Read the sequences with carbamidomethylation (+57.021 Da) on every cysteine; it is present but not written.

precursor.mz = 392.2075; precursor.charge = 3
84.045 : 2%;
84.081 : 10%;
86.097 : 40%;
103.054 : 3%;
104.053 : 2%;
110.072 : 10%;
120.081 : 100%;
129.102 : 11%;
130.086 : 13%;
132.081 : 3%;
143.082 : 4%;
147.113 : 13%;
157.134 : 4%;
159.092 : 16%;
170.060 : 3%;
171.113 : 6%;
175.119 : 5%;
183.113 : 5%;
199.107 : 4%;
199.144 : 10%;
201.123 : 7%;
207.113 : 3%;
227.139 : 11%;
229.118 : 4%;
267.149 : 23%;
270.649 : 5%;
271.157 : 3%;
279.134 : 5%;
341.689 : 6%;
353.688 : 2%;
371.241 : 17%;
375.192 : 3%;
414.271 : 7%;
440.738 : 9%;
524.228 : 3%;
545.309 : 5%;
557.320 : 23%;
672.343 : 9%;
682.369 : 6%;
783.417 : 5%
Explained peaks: 84.081 -> immonium K-NH3, 86.097 -> immonium L/I, 104.053 -> immonium M, 110.072 -> immonium H, 120.081 -> immonium F, 129.102 -> y1-H2O, 130.086 -> y1-NH3, 147.113 -> y1, 171.113 -> int(PT-CO), 199.107 -> int(PT), 267.149 -> a2, 341.689 -> y6 2+, 414.271 -> y4, 440.738 -> y8 2+, 524.228 -> int(PTHMG), 545.309 -> y5, 682.369 -> y6, 783.417 -> y7
Matches:
1. FFPTHMGPIK, confident
Formula: C57H83N13O12S | Mass error: +0.2 ppm | Explained intensity: 65% | Residues whose order the peaks leave open: G7-I9

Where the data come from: organism=Homo sapiens. The sample: material: peripheral blood mononuclear cell nuclear extract; treatment: none (nuclear proteome); extract: nuclear extract, FASP digest; method: label-free, SAX fractionation; fraction: SAX pH 11. Acquired with HCD fragmentation.